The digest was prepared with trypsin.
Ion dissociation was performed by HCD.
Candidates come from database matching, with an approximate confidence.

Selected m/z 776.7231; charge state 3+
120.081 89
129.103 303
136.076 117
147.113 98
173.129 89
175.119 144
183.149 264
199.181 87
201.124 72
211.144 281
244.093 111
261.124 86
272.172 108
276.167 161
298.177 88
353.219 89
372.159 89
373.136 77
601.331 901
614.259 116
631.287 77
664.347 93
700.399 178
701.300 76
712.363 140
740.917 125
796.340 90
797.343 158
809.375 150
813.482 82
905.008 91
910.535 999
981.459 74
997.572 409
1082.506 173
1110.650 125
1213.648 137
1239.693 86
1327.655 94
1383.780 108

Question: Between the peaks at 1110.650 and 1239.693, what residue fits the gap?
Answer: The difference is 129.043, which corresponds to glutamate (E), residue mass 129.043.

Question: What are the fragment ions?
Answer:
  175.119 y1 +R
  276.167 y2 +T
  601.331 y5 +PVE
  700.399 y6 +V
  813.482 y7 +L
  910.535 y8 +P
  997.572 y9 +S
  1110.650 y10 +L
  1239.693 y11 +E
  631.287 b5
  372.159 b3-NH3
  614.259 b5-NH3
  173.129 int. LS-CO
  183.149 int. PL-CO
  201.124 int. LS
  211.144 int. PL
  244.093 int. NE
  298.177 int. LSP
  373.136 int. NEE

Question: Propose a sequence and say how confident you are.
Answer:
1) QLM[Oxidation]NQSQNEELSPLVPVETR | 99%

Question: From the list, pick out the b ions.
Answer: b5.

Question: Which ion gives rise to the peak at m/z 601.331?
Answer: The identity of the m/z 601.331 peak is y5: the last 5 residues (PVETR), charge 1+.

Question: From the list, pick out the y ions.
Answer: y1, y2, y5, y6, y7, y8, y9, y10 and y11.

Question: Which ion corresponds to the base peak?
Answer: The signal at m/z 910.535 is annotated y8: the last 8 residues (PLVPVETR), charge 1+.